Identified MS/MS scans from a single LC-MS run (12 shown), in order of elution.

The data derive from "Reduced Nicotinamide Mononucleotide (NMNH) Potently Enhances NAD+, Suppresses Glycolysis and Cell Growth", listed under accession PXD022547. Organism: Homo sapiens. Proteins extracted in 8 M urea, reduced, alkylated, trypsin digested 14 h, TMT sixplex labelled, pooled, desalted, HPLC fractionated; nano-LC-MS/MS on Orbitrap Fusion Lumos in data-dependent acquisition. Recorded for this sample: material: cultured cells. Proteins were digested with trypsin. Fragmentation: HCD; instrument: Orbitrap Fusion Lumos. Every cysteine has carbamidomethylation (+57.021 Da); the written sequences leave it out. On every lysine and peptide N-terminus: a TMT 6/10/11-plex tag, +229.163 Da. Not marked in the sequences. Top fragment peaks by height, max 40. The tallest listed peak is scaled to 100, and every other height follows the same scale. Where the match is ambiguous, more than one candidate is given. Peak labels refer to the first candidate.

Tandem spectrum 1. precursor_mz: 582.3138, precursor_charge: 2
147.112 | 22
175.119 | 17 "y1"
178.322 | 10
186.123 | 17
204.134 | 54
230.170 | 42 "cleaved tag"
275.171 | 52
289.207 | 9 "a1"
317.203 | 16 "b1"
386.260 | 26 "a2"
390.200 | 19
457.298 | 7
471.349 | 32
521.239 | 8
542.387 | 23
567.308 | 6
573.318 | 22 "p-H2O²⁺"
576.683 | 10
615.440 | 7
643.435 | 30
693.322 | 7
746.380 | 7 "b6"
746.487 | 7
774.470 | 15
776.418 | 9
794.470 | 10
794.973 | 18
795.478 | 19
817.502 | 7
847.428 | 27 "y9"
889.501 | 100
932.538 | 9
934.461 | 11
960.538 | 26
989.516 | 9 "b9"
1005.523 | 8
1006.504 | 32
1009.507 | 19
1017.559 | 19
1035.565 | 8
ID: SPSASSVGSR, very likely
Modified residues: only the fixed ones
Matched intensity: 22%
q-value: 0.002
Protein match: Transcription intermediary factor 1-alpha (TRIM24, O15164)
Protein's organism: Homo sapiens

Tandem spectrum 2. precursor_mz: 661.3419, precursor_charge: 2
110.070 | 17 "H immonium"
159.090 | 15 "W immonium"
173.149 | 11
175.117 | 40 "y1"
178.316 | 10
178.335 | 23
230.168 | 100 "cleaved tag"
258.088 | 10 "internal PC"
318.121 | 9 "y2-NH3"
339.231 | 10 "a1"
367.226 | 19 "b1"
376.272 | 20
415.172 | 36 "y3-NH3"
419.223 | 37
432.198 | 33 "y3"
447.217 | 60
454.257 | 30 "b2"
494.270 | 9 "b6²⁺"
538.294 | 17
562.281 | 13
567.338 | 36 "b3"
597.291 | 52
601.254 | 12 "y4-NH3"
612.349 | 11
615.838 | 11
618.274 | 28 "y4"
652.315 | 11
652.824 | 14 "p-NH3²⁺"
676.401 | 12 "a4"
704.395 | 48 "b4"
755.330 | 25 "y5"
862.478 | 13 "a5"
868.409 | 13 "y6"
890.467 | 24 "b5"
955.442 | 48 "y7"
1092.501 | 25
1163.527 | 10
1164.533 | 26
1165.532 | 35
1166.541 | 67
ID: HSIHWPCR, near certain
Modified residues: only the fixed ones
Matched intensity: 58%
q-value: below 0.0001
Protein match: X-ray repair cross-complementing protein 5 (XRCC5, P13010)
Protein's organism: Homo sapiens

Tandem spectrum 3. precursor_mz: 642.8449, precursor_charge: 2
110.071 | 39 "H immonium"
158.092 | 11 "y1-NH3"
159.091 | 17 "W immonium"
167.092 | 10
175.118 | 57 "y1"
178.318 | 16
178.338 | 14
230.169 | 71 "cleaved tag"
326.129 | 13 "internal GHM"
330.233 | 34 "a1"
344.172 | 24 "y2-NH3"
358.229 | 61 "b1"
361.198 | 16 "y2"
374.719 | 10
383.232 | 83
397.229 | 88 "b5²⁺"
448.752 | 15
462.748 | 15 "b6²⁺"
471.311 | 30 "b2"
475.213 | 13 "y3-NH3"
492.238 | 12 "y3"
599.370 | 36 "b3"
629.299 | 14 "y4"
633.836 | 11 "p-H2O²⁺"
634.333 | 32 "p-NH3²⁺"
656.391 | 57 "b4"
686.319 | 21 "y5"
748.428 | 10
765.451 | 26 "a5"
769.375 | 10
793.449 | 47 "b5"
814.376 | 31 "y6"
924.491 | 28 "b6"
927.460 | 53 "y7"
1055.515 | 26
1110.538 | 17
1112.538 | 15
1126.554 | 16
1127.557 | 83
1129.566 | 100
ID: QLQGHMWR, near certain
Modified residues: only the fixed ones
Matched intensity: 67%
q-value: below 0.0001
Protein match: Enolase-phosphatase E1 (ENOPH1, Q9UHY7)
Protein's organism: Homo sapiens

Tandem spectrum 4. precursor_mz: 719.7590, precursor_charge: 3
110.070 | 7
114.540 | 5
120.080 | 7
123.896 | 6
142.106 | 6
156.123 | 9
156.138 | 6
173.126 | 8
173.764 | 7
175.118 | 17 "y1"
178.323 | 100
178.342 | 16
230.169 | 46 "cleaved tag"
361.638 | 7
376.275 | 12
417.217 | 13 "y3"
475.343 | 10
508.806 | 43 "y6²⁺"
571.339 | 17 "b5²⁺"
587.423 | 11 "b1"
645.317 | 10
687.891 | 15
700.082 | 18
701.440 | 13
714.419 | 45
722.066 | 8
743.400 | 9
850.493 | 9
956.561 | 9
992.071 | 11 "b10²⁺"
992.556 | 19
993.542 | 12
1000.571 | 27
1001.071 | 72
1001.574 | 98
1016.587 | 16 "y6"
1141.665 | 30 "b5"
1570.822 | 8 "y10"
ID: KYYLDLKENQR, very likely
Modified residues: only the fixed ones
Matched intensity: 27%
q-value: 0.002

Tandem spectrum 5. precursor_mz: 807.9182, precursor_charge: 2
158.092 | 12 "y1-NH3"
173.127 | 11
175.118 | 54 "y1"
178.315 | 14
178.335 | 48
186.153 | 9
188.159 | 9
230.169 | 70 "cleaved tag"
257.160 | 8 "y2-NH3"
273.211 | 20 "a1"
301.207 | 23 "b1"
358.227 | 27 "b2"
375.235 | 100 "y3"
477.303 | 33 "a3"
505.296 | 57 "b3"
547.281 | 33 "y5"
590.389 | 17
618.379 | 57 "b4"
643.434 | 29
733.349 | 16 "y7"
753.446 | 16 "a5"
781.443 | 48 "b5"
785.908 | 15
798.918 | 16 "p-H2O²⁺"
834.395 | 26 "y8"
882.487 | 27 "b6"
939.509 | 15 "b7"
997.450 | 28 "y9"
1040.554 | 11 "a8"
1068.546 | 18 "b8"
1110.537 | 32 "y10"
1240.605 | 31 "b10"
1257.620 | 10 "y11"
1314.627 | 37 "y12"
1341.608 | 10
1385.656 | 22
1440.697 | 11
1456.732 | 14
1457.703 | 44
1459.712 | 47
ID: AGFLYTGEGDTVR, near certain
Modified residues: only the fixed ones
Matched intensity: 73%
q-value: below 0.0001
Protein match: E3 ubiquitin-protein ligase XIAP (XIAP, P98170)
Protein's organism: Homo sapiens

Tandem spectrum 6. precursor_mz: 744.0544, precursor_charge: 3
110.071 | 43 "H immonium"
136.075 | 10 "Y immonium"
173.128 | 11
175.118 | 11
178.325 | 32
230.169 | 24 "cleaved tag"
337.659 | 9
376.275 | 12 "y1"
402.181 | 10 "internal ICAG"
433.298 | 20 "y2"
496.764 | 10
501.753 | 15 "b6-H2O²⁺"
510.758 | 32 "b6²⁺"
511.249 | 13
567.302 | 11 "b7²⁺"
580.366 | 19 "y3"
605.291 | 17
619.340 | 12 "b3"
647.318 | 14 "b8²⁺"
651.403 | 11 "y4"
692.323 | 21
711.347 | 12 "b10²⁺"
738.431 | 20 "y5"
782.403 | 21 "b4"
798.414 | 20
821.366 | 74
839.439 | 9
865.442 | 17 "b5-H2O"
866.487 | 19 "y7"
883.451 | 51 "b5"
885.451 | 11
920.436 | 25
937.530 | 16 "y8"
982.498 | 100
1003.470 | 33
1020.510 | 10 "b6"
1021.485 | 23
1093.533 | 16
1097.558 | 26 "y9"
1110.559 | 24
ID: QFNYTHICAGASAFGK, near certain
Modified residues: only the fixed ones
Matched intensity: 48%
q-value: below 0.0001
Protein match: Electron transfer flavoprotein subunit alpha, mitochondrial (ETFA, P13804)
Protein's organism: Homo sapiens
Probably co-isolated: CTNSEVTVQPSPYLSYR, 3+, precursor 744.04. Ions: y1 175.118, b3 605.291, b4 692.323, y6 798.414, b5 821.366, y7 885.451, b6 920.436, y8 982.498, b7 1021.485, y9 1110.559

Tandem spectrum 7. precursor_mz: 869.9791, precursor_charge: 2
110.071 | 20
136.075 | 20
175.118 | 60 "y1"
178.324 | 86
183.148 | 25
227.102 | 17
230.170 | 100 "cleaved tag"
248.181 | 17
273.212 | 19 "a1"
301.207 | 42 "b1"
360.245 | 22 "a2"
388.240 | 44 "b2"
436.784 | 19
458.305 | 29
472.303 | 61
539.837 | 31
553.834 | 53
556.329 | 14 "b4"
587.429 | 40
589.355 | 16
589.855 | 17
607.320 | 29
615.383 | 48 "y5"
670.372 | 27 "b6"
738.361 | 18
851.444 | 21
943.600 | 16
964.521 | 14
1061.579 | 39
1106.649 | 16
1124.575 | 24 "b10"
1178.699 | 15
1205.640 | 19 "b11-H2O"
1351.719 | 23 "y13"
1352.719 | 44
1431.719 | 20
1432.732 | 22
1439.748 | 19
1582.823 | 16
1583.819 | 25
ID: ASPAGGPLEDVVIER, very likely
Modified residues: only the fixed ones
Matched intensity: 37%
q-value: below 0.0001
Protein match: Peptidyl-prolyl cis-trans isomerase FKBP10 (FKBP10, Q96AY3)
Protein's organism: Homo sapiens

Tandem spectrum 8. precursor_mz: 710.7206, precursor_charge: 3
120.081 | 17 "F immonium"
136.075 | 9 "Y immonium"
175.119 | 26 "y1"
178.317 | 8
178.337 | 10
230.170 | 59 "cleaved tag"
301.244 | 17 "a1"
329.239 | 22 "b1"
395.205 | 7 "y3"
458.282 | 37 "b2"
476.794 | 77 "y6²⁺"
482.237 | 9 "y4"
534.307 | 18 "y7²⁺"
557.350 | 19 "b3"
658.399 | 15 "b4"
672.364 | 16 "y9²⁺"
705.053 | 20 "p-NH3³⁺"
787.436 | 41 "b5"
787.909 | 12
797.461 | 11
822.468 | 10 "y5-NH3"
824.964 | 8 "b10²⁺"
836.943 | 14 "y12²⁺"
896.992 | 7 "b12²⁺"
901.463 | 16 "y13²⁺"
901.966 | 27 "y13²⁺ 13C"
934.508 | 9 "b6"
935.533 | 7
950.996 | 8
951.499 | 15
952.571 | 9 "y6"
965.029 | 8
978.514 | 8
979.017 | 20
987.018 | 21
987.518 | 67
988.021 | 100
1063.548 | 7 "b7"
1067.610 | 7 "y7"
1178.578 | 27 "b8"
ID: VEVTEFEDIKSGYR, near certain
Modified residues: only the fixed ones
Matched intensity: 65%
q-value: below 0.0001

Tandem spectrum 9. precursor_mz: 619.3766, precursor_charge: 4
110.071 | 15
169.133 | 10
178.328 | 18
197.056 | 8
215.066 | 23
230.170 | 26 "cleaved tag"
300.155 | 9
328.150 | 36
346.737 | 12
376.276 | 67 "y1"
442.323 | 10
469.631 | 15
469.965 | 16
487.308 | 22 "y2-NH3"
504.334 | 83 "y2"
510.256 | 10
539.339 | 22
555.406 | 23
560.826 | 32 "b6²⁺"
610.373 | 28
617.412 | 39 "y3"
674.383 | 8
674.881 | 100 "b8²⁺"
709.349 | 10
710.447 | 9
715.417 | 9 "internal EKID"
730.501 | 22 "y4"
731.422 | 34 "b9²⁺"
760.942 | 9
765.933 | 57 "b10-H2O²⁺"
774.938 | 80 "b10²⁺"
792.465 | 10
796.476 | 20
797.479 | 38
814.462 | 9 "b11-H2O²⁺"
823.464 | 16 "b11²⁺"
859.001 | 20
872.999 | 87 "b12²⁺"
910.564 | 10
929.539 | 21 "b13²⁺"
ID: SMSVEKIDISPVLLQK, near certain
Modified residues: only the fixed ones
Matched intensity: 64%
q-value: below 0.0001
Protein match: Double-strand break repair protein MRE11 (MRE11, P49959)
Protein's organism: Homo sapiens

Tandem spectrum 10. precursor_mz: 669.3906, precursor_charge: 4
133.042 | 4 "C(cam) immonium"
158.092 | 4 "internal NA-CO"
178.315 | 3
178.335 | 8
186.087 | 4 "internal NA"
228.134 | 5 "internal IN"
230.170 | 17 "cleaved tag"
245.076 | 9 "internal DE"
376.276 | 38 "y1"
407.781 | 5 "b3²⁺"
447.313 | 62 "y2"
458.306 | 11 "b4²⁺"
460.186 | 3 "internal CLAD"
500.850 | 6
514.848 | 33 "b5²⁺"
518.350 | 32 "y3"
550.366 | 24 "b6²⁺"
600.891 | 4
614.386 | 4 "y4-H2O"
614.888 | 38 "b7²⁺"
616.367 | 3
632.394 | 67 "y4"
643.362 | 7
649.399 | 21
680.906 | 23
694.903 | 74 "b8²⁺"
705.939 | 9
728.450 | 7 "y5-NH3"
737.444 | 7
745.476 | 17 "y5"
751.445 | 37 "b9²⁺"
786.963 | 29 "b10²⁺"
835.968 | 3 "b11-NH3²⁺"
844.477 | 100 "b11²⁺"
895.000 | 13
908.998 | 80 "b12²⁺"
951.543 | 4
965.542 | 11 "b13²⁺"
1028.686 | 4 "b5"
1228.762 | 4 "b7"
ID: NIKTIAECLADELINAAK, near certain
Modified residues: only the fixed ones
Matched intensity: 87%
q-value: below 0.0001
Protein match: Small ribosomal subunit protein uS7 (RPS5, P46782)
Protein's organism: Homo sapiens

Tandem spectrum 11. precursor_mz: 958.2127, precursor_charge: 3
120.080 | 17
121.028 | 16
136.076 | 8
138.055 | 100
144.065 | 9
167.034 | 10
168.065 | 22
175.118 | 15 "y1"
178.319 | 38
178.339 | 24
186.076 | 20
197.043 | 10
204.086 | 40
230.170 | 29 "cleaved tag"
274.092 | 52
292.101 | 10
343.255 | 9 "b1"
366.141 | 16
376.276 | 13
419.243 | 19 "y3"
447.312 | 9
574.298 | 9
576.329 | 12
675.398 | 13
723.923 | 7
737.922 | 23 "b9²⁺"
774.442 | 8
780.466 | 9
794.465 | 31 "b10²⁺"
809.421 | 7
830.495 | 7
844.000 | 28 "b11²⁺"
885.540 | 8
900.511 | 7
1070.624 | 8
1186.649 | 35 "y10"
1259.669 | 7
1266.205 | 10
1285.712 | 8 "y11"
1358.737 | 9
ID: LSEIMEKGQLVPLETVLDMLR, very likely
Modified residues: only the fixed ones
Matched intensity: 27%
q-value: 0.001
Protein match: Adenylate kinase isoenzyme 1 (AK1, P00568)
Protein's organism: Homo sapiens

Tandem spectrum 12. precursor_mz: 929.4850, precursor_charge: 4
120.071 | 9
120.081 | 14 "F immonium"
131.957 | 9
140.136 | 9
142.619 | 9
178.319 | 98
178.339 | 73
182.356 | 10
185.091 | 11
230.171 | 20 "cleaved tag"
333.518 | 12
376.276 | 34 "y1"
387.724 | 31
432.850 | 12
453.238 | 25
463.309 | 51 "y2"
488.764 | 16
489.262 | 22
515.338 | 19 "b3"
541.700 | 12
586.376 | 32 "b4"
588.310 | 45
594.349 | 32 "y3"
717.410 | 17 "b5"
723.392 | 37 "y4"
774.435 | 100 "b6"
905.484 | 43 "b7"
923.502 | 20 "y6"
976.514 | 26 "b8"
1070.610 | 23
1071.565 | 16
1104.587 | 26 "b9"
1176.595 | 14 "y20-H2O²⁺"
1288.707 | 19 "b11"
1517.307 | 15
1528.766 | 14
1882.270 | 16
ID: TAIAMGMAQALGPDTPFTAIAGSEIFSLEMSK, very likely
Modified residues: only the fixed ones
Matched intensity: 51%
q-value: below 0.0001
Protein match: RuvB-like 2 (RUVBL2, Q9Y230)
Protein's organism: Homo sapiens